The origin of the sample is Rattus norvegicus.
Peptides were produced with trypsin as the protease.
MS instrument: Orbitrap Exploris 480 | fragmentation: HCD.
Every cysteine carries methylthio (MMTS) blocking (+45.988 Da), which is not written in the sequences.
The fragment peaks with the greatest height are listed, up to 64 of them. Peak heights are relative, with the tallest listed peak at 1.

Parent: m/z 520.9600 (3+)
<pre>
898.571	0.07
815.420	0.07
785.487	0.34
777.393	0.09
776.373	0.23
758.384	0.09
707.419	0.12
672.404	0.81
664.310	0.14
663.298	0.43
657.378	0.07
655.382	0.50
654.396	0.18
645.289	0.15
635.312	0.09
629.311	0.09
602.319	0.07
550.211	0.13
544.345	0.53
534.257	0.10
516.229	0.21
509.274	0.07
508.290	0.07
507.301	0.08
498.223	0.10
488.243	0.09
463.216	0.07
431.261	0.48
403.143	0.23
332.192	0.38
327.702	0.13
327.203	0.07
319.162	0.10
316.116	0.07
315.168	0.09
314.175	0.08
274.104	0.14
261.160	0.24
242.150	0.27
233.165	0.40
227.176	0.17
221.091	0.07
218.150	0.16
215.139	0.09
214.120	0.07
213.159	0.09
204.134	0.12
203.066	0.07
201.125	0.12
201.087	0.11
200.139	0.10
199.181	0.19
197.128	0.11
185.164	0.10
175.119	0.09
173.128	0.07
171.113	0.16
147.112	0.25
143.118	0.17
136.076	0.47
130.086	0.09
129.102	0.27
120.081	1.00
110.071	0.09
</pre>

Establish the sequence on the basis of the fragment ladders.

Precursor m/z = 520.9600, charge = 3+, neutral mass = 1559.858 Da.

y fragments, read from the C-terminus, starting with one water and one proton (19.018):
y1 147.112: +128.094 = K
y2 218.150: +71.038 = A
y3 332.192: +114.042 = N
y4 431.261: +99.069 = V
y5 544.345: +113.084 = L/I
y6 672.404: +128.059 = Q
y7 785.487: +113.083 = L/I
y8 898.571: +113.084 = L/I
Subtract the last y ion from the whole peptide (MH+): 662.29 = a stretch that the mass alone does not identify

b fragments, read from the N-terminus, starting with one proton (1.007):
b2 261.160: +260.153 = a gap that could be F + L/I
b4 463.216: +202.056 = a gap that could be D + S
b5 534.257: +71.041 = A
b6 663.298: +129.041 = E

These singly charged ions give only part of the sequence: <260.153><202.056>AELLQLVNAK. I and L are not distinguished.

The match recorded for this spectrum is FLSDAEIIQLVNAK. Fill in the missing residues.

- FL: calculated 260.152, observed 260.153
- SD: calculated 202.059, observed 202.056
Its calculated mass is 1559.856 Da, and the precursor gives 1559.858.

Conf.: 99%
Fragment ions:
mz,ion
120.081,imm F
129.102,y1-H2O
130.086,y1-NH3
147.112,y1
185.164,int. LV-CO
199.181,int. II-CO
200.139,y2-H2O
201.087,int. AE
201.125,y2-NH3
203.066,int. SD
213.159,int. LV
214.120,int. VN
218.150,y2
227.176,int. II
233.165,a2
242.150,int. IQ
261.160,b2
274.104,int. SDA
315.168,y3-NH3
316.116,int. DAE
327.203,int. LVN
332.192,y3
403.143,int. SDAE
431.261,y4
463.216,b4
534.257,b5
544.345,y5
645.289,b6-H2O
655.382,y6-NH3
663.298,b6
672.404,y6
785.487,y7
898.571,y8